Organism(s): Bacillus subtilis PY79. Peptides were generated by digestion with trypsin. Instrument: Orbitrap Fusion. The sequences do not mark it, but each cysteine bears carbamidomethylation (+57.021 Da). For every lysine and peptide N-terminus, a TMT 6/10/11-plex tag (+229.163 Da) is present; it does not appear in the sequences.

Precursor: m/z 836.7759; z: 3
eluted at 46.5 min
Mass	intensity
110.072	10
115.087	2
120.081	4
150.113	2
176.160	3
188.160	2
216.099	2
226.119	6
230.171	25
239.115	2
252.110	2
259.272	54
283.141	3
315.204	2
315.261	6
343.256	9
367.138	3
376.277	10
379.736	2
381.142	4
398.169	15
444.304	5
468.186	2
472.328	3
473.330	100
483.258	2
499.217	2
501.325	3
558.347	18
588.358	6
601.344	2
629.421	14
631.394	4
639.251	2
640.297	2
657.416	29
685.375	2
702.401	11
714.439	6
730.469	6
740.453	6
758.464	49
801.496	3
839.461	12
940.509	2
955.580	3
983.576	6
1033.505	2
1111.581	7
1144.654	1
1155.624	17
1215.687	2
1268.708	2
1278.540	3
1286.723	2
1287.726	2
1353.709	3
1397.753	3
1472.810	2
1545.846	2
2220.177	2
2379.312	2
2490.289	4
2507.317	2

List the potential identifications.
LTGGVTPQGDLEGNTHNDPK
Conf.: 99%

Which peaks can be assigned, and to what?
immonium H at 110.072, internal NT at 216.099, internal PQ at 226.119, cleaved tag at 230.171, internal TH at 239.115, internal HN at 252.110, internal PQG at 283.141, a1 at 315.261, b1 at 343.256, internal HND at 367.138, y1 at 376.277, internal PQGD at 398.169, b2 at 444.304, internal THND at 468.186, y2 at 473.330, b3 at 501.325, b4 at 558.347, y3 at 588.358, a5 at 629.421, internal PQGDLE at 640.297, b5 at 657.416, y4-17 at 685.375, y4 at 702.401, a6 at 730.469, b6-18 at 740.453, b6 at 758.464, y5 at 839.461, y6 at 940.509, a8 at 955.580, b8 at 983.576, y8 at 1111.581, b10 at 1155.624, b11 at 1268.708, y10 at 1353.709, b12 at 1397.753

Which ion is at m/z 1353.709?
It is y10 at m/z 1353.709: the last 10 residues (LEGNTHNDPK), charge 1+.

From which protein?
Small, acid-soluble spore protein L (sspL, Q7WY66), residues 9 to 28.

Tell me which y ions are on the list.
y1, y2, y3, y4, y5, y6, y8 and y10.